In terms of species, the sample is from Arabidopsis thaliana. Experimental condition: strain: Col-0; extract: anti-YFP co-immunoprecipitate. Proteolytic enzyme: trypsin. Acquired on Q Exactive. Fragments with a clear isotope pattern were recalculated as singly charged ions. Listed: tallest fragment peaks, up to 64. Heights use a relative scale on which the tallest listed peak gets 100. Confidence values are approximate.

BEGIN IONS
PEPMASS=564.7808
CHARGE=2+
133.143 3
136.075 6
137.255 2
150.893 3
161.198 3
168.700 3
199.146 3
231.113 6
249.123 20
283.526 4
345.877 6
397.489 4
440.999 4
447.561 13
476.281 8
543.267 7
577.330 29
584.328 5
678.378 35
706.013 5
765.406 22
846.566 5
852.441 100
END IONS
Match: EFSSTTTLSR
Certainty: high, 99%
Modified residues: none; Formula: C47H77N13O19; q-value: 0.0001
Assignments: a2 = 249.123, y4 = 476.281, y5 = 577.330, y6 = 678.378, y7 = 765.406, y8 = 852.441